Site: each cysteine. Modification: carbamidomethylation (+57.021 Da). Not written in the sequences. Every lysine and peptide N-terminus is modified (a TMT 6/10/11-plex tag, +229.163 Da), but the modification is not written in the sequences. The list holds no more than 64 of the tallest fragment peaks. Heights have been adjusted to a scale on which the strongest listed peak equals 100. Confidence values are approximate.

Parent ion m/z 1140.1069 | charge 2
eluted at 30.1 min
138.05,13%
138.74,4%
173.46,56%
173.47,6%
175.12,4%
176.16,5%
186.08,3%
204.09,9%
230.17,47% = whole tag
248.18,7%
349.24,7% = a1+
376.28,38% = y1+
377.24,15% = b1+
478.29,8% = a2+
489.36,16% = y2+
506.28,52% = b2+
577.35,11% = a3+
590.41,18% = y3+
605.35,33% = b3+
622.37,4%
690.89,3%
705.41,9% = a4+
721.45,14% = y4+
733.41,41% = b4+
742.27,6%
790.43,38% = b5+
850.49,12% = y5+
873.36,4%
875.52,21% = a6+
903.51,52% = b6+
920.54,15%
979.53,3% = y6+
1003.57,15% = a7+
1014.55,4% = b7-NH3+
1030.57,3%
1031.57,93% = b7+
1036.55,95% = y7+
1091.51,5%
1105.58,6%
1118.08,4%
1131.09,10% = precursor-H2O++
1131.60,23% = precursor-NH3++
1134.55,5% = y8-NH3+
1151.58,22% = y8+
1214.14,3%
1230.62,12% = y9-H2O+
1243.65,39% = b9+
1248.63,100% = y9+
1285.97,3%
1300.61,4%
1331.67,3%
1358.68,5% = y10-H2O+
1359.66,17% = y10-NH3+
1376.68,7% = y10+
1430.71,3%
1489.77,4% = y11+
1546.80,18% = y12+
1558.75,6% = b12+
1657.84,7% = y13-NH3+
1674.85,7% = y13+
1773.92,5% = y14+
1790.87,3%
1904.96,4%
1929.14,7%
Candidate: FEVQGLQPN[+0.9840]GEEMTLK (99%)
Theoretical neutral mass: 2278.1921 Da; Precursor error: +3.1 ppm; Intensity explained: 83%; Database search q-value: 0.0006; Protein match: Ubiquitin-like modifier-activating enzyme 1 (UBA1, P22314); Taxon: Homo sapiens; Residues whose order the peaks leave open: none

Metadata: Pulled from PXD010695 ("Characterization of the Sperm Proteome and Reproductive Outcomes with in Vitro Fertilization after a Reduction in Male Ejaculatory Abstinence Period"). The origin of the sample is Homo sapiens. Sample details: material: sperm from semen; clinical group: normal. The proteins had been digested by trypsin. Fragmentation: HCD; instrument: Orbitrap Fusion.